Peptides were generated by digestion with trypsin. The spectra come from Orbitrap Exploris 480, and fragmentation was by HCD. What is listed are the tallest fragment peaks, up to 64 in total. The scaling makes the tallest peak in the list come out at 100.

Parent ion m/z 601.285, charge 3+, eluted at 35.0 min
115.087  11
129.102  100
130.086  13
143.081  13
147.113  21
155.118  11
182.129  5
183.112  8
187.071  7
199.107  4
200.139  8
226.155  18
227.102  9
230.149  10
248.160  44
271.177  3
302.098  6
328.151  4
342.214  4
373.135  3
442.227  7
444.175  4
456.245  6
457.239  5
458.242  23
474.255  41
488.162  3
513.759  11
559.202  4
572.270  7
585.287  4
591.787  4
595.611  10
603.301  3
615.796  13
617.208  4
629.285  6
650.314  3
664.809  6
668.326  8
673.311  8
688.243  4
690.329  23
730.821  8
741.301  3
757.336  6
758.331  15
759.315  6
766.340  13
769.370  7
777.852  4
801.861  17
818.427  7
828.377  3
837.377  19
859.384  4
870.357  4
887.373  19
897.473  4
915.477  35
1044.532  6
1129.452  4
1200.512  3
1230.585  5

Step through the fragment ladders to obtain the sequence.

The precursor's neutral mass is 1800.833 Da, given m/z 601.285 and charge 3+.

y ladder (C-terminus first), start = water + proton (19.018):
y1 147.113: +128.095 = K
y2 248.160: +101.047 = T
y4 474.255: +226.095 = a gap, perhaps E + P
y5 603.301: +129.046 = E
y6 690.329: +87.028 = S
y7 818.427: +128.098 = K
y8 915.477: +97.050 = P
y9 1044.532: +129.055 = E
y11 1230.585: +186.053 = a gap, perhaps A + D, or E + G
Subtract the last y ion from the whole peptide (MH+): 571.26 = a gap, left open

In the b series, reading runs from the N-terminus and begins at a proton (1.007):
b2 200.139: +199.132 = a gap, perhaps A + K
b3 271.177: +71.038 = A
b4 342.214: +71.037 = A
b5 457.239: +115.025 = D
b6 572.270: +115.031 = D
b7 629.285: +57.015 = G
b8 758.331: +129.046 = E
b9 887.373: +129.042 = E

Sequence with mass gaps: [gap 199.132]AADDGEEPKSE[gap 226.095]TK.

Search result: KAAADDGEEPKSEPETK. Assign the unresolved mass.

199.132: KA, 199.132 by calculation
226.095: PE, 226.095 by calculation
The peptide's calculated mass is 1800.838 Da.

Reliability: high, 99%
Peak annotations: {"y1-H2O": 129.10, "y2": 248.16, "y4": 474.26, "y8": 915.48, "y6": 690.33, "y8^2+": 458.24, "y1": 147.11, "y16^2+": 837.38, "b9": 887.37, "int. PK": 226.16, "y15^2+": 801.86, "b8": 758.33, "int. AA": 143.08, "y1-NH3": 130.09, "y11^2+": 615.80, "y14^2+": 766.34, "y9-H2O^2+": 513.76, "int. AA-CO": 115.09, "parent-NH3^3+": 595.61, "y2-H2O": 230.15, "int. EP": 227.10, "int. PKSEPE": 668.33, "y12^2+": 673.31, "b2-NH3": 183.11, "y13^2+": 730.82, "b2": 200.14, "int. AD": 187.07, "b6": 572.27, "int. EPKS": 442.23, "y7": 818.43, "y9": 1044.53, "b7": 629.29, "b13^2+": 664.81, "y4-H2O": 456.25, "y14-H2O^2+": 757.34, "int. ADD": 302.10, "y11": 1230.59, "b5": 457.24, "b2-H2O": 182.13, "y8-H2O": 897.47, "int. PET": 328.15, "b9-NH3": 870.36, "a9": 859.38, "b4": 342.21, "b15^2+": 777.85, "int. EP-CO": 199.11, "y5-H2O": 585.29, "b16^2+": 828.38, "int. AADD": 373.14, "b8-NH3": 741.30, "y5": 603.30, "b3": 271.18}